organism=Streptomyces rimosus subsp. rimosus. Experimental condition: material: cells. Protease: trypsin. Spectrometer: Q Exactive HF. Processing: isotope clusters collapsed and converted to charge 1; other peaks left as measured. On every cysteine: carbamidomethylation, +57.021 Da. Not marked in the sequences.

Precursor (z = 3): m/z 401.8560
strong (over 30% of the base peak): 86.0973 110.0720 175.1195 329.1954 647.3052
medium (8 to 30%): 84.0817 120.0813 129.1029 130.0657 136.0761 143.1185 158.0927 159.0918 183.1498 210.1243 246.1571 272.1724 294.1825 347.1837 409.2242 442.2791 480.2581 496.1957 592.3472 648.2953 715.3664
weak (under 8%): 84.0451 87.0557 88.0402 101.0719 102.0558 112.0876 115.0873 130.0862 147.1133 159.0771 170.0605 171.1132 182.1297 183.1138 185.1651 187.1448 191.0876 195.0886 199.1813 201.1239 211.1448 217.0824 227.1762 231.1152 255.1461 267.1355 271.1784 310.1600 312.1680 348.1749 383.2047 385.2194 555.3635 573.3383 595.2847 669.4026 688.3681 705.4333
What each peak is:
m/z 86.0973: L/I immonium
m/z 88.0402: D immonium
m/z 110.0720: H immonium
m/z 112.0876: R-NH3 immonium
m/z 136.0761: Y immonium
m/z 158.0927: y1-NH3
m/z 159.0918: W immonium
m/z 175.1195: y1
m/z 191.0876: b3(2+)
m/z 195.0886: b2
m/z 246.1571: y2
m/z 409.2242: y3
m/z 480.2581: y4
m/z 496.1957: b4
m/z 595.2847: y5
Shortlist: {"HGWDLDAYAR": "99%"}
PTMs: none; Monoisotopic mass: 1202.5469 Da; Error: -0.6 ppm; Intensity explained: 44%; Cleavages seen: 8 of 9; Protein match: Transketolase 2 (tktB, A0ABY3YVY9); Protein's organism: Streptomyces rimosus